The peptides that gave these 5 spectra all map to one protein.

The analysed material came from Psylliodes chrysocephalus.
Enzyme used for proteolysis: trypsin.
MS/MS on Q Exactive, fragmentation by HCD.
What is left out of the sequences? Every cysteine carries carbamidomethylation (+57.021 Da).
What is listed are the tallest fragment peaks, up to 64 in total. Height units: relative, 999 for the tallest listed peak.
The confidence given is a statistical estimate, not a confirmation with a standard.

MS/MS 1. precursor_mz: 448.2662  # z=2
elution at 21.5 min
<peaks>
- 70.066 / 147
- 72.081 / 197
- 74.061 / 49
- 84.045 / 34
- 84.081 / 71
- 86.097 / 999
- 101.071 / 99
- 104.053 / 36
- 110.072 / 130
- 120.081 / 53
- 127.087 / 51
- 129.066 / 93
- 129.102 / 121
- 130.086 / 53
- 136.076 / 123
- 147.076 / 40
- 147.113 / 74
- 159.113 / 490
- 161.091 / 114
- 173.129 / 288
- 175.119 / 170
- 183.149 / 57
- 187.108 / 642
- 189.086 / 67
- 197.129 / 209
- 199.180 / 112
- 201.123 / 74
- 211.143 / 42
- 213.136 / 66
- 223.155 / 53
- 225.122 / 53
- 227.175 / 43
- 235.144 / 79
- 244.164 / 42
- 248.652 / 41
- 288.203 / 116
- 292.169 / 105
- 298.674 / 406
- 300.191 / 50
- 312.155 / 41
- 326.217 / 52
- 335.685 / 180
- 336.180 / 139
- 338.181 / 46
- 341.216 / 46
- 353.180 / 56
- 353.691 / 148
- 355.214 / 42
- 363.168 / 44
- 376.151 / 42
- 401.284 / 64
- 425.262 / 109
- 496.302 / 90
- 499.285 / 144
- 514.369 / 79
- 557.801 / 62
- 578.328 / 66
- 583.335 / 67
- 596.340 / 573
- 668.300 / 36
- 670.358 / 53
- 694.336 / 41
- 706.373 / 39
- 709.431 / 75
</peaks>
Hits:
1) SVIPPGTPK 95%
Fragment matches: 147.113 y1, 244.164 y2, 499.285 y5, 596.340 y6, 298.674 y6²⁺, 709.431 y7, 355.214 y7²⁺, 187.108 b2, 300.191 b3, 129.102 y1-H2O, 130.086 y1-NH3, 578.328 y6-H2O, 159.113 a2, 183.149 int(IP-CO), 211.143 int(IP), 353.180 int(PPGT), 70.066 P immonium, 72.081 V immonium, 74.061 T immonium, 84.081 K-NH3 immonium, 86.097 L/I immonium

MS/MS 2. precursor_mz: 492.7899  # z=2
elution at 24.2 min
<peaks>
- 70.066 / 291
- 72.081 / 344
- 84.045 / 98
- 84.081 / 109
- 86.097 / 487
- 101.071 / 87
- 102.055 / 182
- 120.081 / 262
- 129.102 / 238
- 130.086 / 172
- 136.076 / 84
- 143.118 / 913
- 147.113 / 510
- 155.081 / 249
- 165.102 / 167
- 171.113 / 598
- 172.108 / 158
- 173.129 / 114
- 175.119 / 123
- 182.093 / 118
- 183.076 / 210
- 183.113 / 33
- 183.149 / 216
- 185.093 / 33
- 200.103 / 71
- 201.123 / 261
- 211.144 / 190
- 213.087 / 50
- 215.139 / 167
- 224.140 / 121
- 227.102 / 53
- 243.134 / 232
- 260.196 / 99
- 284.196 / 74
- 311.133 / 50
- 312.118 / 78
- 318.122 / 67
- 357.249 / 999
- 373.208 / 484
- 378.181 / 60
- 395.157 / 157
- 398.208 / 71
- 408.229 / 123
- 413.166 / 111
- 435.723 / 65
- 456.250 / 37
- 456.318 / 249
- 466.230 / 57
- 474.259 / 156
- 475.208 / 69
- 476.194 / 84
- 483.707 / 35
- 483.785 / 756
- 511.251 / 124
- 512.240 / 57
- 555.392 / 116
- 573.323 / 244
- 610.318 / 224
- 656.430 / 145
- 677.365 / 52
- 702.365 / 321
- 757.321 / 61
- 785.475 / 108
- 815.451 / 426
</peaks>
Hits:
1) QAETVVPIK 99%
Fragment matches: 147.113 y1, 260.196 y2, 357.249 y3, 456.318 y4, 656.430 y6, 785.475 y7, 200.103 b2, 129.102 y1-H2O, 130.086 y1-NH3, 182.093 b2-H2O, 183.076 b2-NH3, 311.133 b3-H2O, 312.118 b3-NH3, 413.166 b4-NH3, 511.251 b5-H2O, 512.240 b5-NH3, 610.318 b6-H2O, 101.071 a1, 172.108 a2, 483.785 precursor-H2O²⁺, 173.129 int(TV-CO), 183.113 int(TV-H2O), 183.149 int(PI-CO), 201.123 int(TV), 211.144 int(PI), 70.066 P immonium, 72.081 V immonium, 84.045 E-H2O immonium, 84.081 K-NH3 immonium, 86.097 L/I immonium, 102.055 E immonium
Probable second peptide in the scan: AVLEVTPEK (2+), giving 171.113 b2, 284.196 b3, 373.208 y3, 474.259 y4, 573.323 y5, 702.365 y6, 815.451 y7

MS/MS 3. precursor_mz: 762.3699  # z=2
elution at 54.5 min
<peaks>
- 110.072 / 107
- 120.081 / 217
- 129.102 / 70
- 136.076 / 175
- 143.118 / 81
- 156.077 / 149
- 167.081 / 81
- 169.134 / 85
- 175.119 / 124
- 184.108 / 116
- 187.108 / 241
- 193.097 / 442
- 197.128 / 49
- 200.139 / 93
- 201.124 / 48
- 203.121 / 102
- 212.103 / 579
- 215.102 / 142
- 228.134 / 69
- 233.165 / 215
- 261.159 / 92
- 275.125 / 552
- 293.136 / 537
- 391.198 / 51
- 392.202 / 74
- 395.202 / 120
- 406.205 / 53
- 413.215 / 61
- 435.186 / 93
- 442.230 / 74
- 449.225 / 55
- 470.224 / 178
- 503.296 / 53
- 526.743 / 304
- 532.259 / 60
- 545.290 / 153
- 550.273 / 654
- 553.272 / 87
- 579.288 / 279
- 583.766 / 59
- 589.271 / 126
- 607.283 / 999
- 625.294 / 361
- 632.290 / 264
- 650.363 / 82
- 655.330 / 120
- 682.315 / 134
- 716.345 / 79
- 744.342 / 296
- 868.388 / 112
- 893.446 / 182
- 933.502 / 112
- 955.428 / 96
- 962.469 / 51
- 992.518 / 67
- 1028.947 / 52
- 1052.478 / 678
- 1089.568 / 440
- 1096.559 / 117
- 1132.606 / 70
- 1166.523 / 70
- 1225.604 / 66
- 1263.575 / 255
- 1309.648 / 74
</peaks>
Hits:
1) FLPNPSWEFSSGR 99%
Fragment matches: 175.119 y1, 406.205 y4, 553.272 y5, 682.315 y6, 868.388 y7, 955.428 y8, 1052.478 y9, 526.743 y9²⁺, 1166.523 y10, 583.766 y10²⁺, 1263.575 y11, 632.290 y11²⁺, 261.159 b2, 233.165 a2, 120.081 F immonium

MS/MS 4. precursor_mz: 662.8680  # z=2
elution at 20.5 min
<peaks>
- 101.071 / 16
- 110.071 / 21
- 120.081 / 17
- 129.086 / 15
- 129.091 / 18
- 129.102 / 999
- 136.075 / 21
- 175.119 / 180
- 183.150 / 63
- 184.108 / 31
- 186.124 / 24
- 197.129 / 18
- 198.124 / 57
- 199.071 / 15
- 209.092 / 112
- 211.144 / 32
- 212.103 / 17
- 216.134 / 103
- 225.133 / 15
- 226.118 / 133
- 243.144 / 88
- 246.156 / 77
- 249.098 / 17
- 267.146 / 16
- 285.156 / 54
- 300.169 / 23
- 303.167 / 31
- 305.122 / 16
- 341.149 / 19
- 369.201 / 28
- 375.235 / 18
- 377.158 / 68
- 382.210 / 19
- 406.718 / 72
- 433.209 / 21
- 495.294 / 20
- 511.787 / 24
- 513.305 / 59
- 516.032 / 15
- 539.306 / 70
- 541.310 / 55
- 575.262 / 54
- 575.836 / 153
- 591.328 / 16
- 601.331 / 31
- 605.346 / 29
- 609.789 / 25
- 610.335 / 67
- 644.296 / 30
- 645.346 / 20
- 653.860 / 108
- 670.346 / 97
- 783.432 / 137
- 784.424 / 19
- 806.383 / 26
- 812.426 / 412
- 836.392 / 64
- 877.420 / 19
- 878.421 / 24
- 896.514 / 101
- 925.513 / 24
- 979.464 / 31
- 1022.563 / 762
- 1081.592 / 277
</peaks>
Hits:
1) SSKPLPNPESIR 99%
Fragment matches: 175.119 y1, 375.235 y3, 601.331 y5, 812.426 y7, 406.718 y7²⁺, 925.513 y8, 1022.563 y9, 511.787 y9²⁺, 575.836 y10²⁺, 303.167 b3, 513.305 b5, 285.156 b3-H2O, 382.210 b4-H2O, 495.294 b5-H2O, 653.860 precursor-H2O²⁺, 341.149 int(NPE)

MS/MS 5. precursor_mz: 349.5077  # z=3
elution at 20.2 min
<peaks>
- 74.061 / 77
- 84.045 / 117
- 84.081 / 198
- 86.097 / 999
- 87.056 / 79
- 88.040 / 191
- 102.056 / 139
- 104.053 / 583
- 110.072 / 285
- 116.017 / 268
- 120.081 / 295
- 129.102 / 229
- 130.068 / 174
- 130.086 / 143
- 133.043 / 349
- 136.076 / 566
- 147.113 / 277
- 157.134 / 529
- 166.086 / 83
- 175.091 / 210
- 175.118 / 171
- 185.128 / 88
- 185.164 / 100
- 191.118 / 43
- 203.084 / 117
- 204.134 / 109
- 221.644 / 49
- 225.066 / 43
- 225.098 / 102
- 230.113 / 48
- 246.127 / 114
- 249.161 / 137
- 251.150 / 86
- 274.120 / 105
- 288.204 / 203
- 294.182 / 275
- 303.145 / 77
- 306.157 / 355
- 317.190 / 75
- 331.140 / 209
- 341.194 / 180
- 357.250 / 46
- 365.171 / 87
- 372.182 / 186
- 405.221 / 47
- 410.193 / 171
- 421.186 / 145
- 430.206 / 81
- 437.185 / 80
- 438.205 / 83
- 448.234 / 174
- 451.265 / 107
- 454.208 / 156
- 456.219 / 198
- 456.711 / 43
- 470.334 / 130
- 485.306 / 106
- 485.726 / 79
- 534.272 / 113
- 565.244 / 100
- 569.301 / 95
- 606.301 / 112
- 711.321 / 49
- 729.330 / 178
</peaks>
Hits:
1) NLHVECFK 95%
Fragment matches: 147.113 y1, 74.061 y1²⁺, 294.182 y2, 454.208 y3, 410.193 y6²⁺, 129.102 y1-H2O, 130.086 y1-NH3, 437.185 y3-NH3, 565.244 y4-H2O, 87.056 a1, 84.045 E-H2O immonium, 84.081 K-NH3 immonium, 86.097 L/I immonium, 102.056 E immonium, 110.072 H immonium, 120.081 F immonium, 133.043 C(cam) immonium

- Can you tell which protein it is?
  PDZ and LIM domain protein Zasp (PSYICH_LOCUS8488, A0A9P0CZ39).